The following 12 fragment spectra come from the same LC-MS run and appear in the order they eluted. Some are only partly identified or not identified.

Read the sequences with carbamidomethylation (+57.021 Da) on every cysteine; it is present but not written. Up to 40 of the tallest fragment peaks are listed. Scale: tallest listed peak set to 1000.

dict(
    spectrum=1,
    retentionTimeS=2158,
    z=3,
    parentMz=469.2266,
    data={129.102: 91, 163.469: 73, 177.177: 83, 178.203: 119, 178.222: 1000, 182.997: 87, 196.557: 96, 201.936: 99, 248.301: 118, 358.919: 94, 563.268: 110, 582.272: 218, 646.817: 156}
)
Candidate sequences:
1) K(gg)WREEQMER (prob. 0.90)
Measured neutral mass: 1404.658 Da
Identified fragments: 563.268 (y4) | 582.272 (y8++)

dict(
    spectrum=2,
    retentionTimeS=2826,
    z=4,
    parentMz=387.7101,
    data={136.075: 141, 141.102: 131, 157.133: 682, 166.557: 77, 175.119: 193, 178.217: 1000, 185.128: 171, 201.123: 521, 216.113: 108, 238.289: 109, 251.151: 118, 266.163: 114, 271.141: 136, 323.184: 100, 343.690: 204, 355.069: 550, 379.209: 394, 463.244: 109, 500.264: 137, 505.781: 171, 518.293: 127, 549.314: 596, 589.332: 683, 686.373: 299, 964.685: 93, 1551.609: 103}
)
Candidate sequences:
1) HK(gg)TGPNLHGLFGR (prob. 0.90)
Measured neutral mass: 1546.811 Da
Identified fragments: 175.119 (y1) | 379.209 (y3) | 549.314 (y5) | 686.373 (y6) | 343.690 (y6++) | 505.781 (y9++) | 500.264 (b8++) | 463.244 (b3-H2O)

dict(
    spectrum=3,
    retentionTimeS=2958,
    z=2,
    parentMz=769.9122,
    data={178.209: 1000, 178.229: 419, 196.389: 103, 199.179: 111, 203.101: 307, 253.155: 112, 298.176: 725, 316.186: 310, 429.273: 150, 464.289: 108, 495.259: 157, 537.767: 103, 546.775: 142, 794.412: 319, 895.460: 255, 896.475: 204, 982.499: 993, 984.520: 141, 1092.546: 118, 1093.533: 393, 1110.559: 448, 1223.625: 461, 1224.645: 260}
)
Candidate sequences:
1) TTILQSTGK(gg)NFSK (prob. 0.98)
Measured neutral mass: 1537.810 Da
Identified fragments: 495.259 (y4) | 794.412 (y6) | 895.460 (y7) | 982.499 (y8) | 1110.559 (y9) | 1223.625 (y10) | 203.101 (b2) | 316.186 (b3) | 429.273 (b4) | 1092.546 (y9-H2O) | 1093.533 (y9-NH3) | 546.775 (y9-H2O++) | 298.176 (b3-H2O)

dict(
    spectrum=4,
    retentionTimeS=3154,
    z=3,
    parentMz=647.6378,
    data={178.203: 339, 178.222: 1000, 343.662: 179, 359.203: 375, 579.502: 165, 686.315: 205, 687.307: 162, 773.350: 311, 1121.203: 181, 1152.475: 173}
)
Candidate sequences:
1) SGKYDLDFK(gg)SPDDPSR (prob. 0.30)
2) SGK(gg)YDLDFKSPDDPSR (prob. 0.30)
The peaks do not settle the modification site.
Measured neutral mass: 1939.892 Da
Identified fragments under the best match: 359.203 (y3) | 686.315 (y6) | 343.662 (y6++) | 773.350 (y7) | 687.307 (y11-NH3++)

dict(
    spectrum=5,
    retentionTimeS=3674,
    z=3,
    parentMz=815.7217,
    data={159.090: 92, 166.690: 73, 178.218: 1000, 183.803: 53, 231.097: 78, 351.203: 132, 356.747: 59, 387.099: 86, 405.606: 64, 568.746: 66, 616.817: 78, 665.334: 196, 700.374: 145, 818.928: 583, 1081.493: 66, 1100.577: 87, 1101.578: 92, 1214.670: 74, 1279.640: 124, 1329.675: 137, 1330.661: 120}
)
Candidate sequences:
1) IEQCDYPPLPGEHYSEK(gg)LR (prob. 0.60)
Measured neutral mass: 2444.143 Da
Identified fragments: 1329.675 (y10) | 665.334 (y10++) | 818.928 (y13++)

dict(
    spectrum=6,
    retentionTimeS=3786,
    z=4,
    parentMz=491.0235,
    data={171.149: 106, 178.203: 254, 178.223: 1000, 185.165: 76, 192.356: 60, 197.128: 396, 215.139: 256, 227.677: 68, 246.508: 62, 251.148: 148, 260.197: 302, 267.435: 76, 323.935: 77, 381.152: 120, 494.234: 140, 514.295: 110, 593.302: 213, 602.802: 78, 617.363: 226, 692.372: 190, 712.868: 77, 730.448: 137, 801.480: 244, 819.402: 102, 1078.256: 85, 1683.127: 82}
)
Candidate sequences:
1) EIVVIHQDPEALK(gg)DIK (prob. 0.90)
Measured neutral mass: 1960.065 Da
Identified fragments: 260.197 (y2) | 617.363 (y4) | 730.448 (y5) | 801.480 (y6) | 514.295 (y8++) | 215.139 (a2) | 381.152 (internal-HQD) | 494.234 (internal-IHQD)

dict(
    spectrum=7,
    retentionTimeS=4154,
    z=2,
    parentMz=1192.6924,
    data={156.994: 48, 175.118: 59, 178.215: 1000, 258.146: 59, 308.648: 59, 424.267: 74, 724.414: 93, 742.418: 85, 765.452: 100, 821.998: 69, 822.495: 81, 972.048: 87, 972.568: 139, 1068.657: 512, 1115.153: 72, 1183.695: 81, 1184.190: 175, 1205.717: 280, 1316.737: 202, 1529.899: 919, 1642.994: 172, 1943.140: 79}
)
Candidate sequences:
1) GVTIASGGVLPNIHPELLAK(gg)KR (prob. 0.50)
2) GVTIASGGVLPNIHPELLAKK(gg)R (prob. 0.40)
The peaks do not settle the modification site.
Measured neutral mass: 2383.370 Da
Identified fragments under the best match: 175.118 (y1) | 1068.657 (y8) | 1205.717 (y9) | 1529.899 (y12) | 765.452 (y12++) | 1642.994 (y13) | 821.998 (y13++) | 1943.140 (y17) | 258.146 (b3) | 742.418 (b9) | 1316.737 (b14) | 1183.695 (prec-H2O++) | 1184.190 (prec-NH3++) | 822.495 (y13++ 13C)

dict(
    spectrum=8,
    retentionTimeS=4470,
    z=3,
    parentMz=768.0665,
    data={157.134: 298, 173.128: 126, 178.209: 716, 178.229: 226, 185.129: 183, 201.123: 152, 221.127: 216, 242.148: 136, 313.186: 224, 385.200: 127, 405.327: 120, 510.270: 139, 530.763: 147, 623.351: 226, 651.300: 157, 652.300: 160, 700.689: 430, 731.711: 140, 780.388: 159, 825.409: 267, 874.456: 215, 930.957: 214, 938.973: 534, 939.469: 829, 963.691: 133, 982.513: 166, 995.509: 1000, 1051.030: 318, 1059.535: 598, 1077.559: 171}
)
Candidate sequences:
1) ALQLEVDRLEELK(gg)MQNMK (prob. 0.85)
Measured neutral mass: 2301.178 Da
Identified fragments: 651.300 (y5) | 874.456 (y13++) | 938.973 (y14++) | 995.509 (y15++) | 1059.535 (y16++) | 185.129 (b2) | 313.186 (b3) | 1051.030 (y16-NH3++) | 157.134 (a2) | 242.148 (internal-LQ) | 939.469 (y14++ 13C)

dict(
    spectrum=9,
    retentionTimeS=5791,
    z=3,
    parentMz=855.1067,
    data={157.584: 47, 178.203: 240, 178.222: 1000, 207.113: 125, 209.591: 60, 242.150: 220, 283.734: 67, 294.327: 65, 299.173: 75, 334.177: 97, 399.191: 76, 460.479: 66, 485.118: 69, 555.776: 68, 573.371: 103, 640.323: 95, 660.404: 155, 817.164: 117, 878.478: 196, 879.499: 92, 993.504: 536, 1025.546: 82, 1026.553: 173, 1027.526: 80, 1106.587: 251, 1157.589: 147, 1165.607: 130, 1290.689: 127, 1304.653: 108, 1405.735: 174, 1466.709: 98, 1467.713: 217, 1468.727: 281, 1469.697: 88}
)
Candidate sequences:
1) YAPTEAQLNAVDALIDSMSLAK(gg)K (prob. 0.75)
2) YAPTEAQLNAVDALIDSMSLAKK(gg) (prob. 0.15)
The peaks do not settle the modification site.
Measured neutral mass: 2562.298 Da
Identified fragments under the best match: 573.371 (y4) | 660.404 (y5) | 878.478 (y7) | 993.504 (y8) | 1106.587 (y9) | 1405.735 (y12) | 207.113 (a2) | 299.173 (internal-LNA)

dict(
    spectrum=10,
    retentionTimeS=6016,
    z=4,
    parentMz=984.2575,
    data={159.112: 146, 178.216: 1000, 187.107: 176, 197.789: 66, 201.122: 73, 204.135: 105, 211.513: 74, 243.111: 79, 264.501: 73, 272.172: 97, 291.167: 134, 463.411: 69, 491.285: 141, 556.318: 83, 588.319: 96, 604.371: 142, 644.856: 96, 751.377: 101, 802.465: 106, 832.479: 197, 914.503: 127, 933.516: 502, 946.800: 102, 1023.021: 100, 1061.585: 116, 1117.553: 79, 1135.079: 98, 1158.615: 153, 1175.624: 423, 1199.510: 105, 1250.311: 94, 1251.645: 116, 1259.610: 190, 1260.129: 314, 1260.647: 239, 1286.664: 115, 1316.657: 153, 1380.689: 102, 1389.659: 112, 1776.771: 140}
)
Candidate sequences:
1) SVVTSIFGVK(gg)NTELAVFHDETEIQNQTDLLSLSGK (prob. 0.90)
Measured neutral mass: 3933.001 Da
Identified fragments: 204.135 (y2) | 291.167 (y3) | 491.285 (y5) | 604.371 (y6) | 832.479 (y8) | 933.516 (y9) | 1061.585 (y10) | 1175.624 (y11) | 588.319 (y11++) | 187.107 (b2) | 1259.610 (b22++) | 1158.615 (y11-NH3) | 1286.664 (y12-NH3) | 159.112 (a2) | 201.122 (internal-VT) | 243.111 (internal-QN)

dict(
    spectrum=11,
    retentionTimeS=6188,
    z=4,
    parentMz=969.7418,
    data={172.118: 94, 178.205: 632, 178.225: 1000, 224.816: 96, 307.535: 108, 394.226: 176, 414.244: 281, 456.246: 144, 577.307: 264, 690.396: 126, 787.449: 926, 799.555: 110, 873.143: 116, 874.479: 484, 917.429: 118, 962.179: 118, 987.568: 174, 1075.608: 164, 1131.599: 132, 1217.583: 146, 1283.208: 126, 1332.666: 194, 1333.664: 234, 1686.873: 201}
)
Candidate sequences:
1) IDGAVIPDHWLDPSAVWEVK(gg)CADLSLSPIYPAAR (prob. 0.90)
Measured neutral mass: 3874.938 Da
Identified fragments: 414.244 (y4) | 577.307 (y5) | 690.396 (y6) | 787.449 (y7) | 394.226 (y7++) | 874.479 (y8) | 987.568 (y9) | 456.246 (b5) | 1332.666 (b12) | 1686.873 (b16) | 1333.664 (b12 13C)

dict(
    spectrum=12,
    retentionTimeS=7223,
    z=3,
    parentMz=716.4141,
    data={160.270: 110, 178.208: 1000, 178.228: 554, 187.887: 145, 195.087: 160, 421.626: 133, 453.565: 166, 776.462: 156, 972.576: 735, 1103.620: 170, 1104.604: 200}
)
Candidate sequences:
1) HGPLALVDKLMPVIMIIMR (prob. 0.60)
Measured neutral mass: 2146.220 Da
Identified fragments: 776.462 (y6) | 972.576 (y8) | 1103.620 (y9) | 195.087 (b2)

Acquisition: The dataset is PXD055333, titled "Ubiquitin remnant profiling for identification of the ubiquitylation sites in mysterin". The sample comes from Homo sapiens. The study maps ubiquitylation sites in the ubiquitin ligase mysterin by ubiquitin remnant (K-ε-GG) profiling. HEK293T cells transiently expressed FLAG-tagged wild-type mysterin or its RING finger, RZ finger, ATPase, or combined mutants, or an empty mock control, each in duplicate. Cleaved with trypsin. MS/MS on Orbitrap Fusion Lumos, fragmentation by HCD.